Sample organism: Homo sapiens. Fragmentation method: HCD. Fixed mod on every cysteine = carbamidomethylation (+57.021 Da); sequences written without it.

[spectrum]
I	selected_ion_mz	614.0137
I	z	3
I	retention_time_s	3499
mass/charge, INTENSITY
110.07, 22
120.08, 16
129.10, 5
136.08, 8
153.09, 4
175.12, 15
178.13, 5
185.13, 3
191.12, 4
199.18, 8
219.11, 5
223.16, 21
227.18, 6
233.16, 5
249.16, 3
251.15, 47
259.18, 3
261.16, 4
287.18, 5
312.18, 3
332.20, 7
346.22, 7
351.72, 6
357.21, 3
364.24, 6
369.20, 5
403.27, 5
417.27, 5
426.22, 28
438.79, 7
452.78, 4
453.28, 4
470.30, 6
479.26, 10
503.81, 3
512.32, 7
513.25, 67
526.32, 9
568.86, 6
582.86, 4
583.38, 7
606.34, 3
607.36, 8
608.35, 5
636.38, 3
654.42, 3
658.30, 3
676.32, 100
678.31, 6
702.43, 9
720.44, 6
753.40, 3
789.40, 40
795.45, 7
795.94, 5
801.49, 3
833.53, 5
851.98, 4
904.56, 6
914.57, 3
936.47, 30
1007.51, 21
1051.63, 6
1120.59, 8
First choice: HLLDKLLAFLYSGGHR
ID confidence: 99%
Mods: none; Formula: C86H134N24O21; Precursor error: +2.0 ppm; Matched intensity: 85%; Bond coverage: 15 of 15; Organism: Homo sapiens; Precursor neutral mass: 1839.019 Da; Residues whose order the peaks leave open: none
Annotated peaks: 110.07 = H immonium | 120.08 = F immonium | 136.08 = Y immonium | 175.12 = y1 | 185.13 = internal LA | 191.12 = internal AF-28 | 199.18 = internal LL-28 | 219.11 = internal AF | 223.16 = a2 | 227.18 = internal LL | 233.16 = internal FL-28 | 251.15 = b2 | 261.16 = internal FL | 312.18 = y2 | 332.20 = internal LAF | 346.22 = b3-18 | 351.72 = b6-18^2+ | 357.21 = internal LDK | 364.24 = b3 | 369.20 = y3 | 417.27 = b7^2+ | 426.22 = y4 | 452.78 = b8^2+ | 470.30 = internal LLDK | 479.26 = b4 | 513.25 = y5 | 526.32 = b9^2+ | 582.86 = b10^2+ | 607.36 = b5 | 658.30 = y6-18 | 676.32 = y6 | 702.43 = b6-18 | 720.44 = b6 | 789.40 = y7 | 795.45 = y14^2+ | 833.53 = b7 | 851.98 = y15^2+ | 904.56 = b8 | 936.47 = y8 | 1007.51 = y9 | 1051.63 = b9 | 1120.59 = y10